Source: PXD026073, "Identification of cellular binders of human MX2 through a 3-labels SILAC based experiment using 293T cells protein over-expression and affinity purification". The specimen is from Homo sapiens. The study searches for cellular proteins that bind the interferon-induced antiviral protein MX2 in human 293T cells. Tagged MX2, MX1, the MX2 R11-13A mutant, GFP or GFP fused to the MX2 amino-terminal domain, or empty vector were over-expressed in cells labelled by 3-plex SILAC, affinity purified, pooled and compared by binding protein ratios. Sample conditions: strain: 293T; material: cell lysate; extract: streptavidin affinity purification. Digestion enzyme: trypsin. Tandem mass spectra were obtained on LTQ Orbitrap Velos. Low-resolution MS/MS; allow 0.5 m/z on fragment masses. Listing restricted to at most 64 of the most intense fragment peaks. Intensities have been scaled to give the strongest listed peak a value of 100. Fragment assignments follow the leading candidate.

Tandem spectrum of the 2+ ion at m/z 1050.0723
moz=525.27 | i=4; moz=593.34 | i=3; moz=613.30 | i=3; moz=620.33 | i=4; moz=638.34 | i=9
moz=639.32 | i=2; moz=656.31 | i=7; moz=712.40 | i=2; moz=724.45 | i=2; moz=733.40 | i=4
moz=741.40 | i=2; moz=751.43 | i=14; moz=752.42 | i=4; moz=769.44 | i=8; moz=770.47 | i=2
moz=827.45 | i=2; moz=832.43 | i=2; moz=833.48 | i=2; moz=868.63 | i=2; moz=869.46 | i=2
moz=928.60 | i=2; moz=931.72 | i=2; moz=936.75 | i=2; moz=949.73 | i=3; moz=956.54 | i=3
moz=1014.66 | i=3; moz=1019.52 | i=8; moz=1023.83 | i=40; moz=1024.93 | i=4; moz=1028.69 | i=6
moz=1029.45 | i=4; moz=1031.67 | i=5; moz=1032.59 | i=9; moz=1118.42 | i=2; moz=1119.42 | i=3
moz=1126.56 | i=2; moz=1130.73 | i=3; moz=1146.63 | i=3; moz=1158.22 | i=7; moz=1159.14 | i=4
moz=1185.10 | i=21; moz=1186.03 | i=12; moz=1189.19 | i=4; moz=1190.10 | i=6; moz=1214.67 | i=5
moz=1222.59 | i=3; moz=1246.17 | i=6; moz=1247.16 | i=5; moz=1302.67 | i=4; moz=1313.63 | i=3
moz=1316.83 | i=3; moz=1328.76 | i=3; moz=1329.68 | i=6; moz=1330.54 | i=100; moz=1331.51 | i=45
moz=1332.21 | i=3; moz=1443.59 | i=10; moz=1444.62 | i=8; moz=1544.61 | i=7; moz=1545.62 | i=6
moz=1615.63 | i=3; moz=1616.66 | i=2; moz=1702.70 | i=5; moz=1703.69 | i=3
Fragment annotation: {"1330.54": "y11+", "1331.51": "y11+ isotope", "751.43": "b8-H2O+", "1443.59": "y12+", "638.34": "b7-H2O+", "769.44": "b8+", "1444.62": "y12+ isotope", "1544.61": "y13+", "656.31": "b7+", "1545.62": "y13+ isotope", "1702.70": "y15+", "525.27": "y4-NH3+", "752.42": "b8-H2O+ isotope", "1615.63": "y14+", "1119.42": "y9+", "956.54": "y8+", "613.30": "y5+", "1703.69": "y15+ isotope", "639.32": "b7-H2O+ isotope", "827.45": "y7+", "770.47": "b8+ isotope", "712.40": "y6+", "1616.66": "y14+ isotope", "1126.56": "b11-NH3+", "741.40": "a8+"}
Potential peptides:
1. LIGLSATLPNYEDVATFLR[Label:13C(6)] (99%)
Modified residues: a heavy SILAC label on R19 | Monoisotopic mass: 2098.1406 Da | Error: -5.0 ppm | Intensity explained: 55% | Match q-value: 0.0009 | Taxon: Homo sapiens | Precursor neutral mass: 2098.130 Da | Residues whose order the peaks leave open: L1-L4, P9-N10, A15-R19